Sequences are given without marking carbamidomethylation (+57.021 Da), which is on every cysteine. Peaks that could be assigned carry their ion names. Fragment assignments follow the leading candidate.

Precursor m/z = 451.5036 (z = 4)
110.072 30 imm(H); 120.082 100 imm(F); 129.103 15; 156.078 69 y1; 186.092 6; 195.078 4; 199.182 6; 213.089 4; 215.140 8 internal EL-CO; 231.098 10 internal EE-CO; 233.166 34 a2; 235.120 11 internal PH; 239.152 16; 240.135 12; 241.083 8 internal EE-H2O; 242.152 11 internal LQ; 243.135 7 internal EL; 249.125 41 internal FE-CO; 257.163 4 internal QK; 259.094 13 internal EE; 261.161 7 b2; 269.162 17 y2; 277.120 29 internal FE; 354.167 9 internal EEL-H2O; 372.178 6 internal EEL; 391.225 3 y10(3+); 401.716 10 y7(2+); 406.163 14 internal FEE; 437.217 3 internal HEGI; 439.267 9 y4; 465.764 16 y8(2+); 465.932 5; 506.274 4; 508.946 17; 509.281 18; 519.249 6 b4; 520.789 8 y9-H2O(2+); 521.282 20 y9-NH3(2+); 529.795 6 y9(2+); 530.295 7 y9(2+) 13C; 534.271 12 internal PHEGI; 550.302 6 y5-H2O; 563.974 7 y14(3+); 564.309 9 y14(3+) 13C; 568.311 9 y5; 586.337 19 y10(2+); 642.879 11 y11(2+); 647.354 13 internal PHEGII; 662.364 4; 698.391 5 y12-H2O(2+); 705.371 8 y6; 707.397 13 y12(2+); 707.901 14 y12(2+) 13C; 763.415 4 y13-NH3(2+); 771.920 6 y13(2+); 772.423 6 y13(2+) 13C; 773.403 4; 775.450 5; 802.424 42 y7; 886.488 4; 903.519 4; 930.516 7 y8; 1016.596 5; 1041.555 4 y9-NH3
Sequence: LFEELLQKPHEGIIH
Est. probability: 0.99
Not ruled out: nothing close
Modifications: none; Calculated monoisotopic mass: 1801.9727 Da; Mass error: +7.0 ppm; Source protein: FHF complex subunit HOOK-interacting protein 2B (FHIP2B, Q86V87); Position in protein: 455-469; Taxon: Homo sapiens; Observed mass: 1801.985 Da; Order taken from the database: G12-I13

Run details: This one is from Homo sapiens. MS/MS fragmentation: HCD.